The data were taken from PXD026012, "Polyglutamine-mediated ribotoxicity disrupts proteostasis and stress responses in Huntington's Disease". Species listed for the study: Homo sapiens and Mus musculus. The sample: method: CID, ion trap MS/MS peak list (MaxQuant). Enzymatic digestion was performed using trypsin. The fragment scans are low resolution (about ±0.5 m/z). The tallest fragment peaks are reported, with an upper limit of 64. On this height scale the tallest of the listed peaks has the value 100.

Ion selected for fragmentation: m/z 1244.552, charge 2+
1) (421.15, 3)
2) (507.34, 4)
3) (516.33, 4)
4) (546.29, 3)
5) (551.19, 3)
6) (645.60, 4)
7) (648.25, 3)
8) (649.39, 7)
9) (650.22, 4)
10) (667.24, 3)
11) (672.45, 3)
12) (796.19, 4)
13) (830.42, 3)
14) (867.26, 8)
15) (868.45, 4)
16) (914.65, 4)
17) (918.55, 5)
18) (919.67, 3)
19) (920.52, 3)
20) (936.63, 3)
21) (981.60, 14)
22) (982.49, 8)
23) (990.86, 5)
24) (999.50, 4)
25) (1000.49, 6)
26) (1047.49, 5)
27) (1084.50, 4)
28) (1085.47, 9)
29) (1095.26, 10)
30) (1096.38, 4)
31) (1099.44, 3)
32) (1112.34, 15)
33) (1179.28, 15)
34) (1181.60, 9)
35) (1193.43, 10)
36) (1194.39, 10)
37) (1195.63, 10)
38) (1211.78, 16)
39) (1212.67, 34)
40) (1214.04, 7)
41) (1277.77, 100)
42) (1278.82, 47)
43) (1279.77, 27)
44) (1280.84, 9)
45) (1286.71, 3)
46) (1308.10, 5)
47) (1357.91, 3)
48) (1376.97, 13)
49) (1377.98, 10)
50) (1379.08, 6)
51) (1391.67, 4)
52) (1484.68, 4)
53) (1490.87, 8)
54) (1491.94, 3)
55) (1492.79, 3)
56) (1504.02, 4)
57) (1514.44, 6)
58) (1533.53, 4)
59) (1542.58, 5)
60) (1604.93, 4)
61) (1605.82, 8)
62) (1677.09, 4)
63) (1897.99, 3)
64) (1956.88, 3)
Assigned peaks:
516.33 → y4
645.60 → y5 +E
918.55 → y7 +SW
1277.77 → y10 +PFD
1376.97 → y11 +V
1604.93 → y13 +DL
551.19 → b4
999.50 → b8
1112.34 → b9 +L
1211.78 → b10 +V
648.25 → b5-H2O
649.39 → b5-NH3
867.26 → b7-NH3
981.60 → b8-H2O
1084.50 → a9
868.45 → b7-NH3 isotope
919.67 → y7 isotope
1278.82 → y10 isotope
1377.98 → y11 isotope
Top hit: QC(cam)FDDFADLVPFDSWEPLMR, 90%
Modifications: carbamidomethylation on C2
Formula: C113H158N26O34S2
Calculated mass: 2487.0875 Da
Share of listed intensity explained: 48%
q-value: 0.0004
From protein: Tumor necrosis factor receptor superfamily member 10B (TNFRSF10B, O14763)
Taxon: Homo sapiens
Neutral mass: 2487.089 Da
Stretches of unproven order: Q1-D4, D5-A7, P11-D13, S14-W15, P17-R20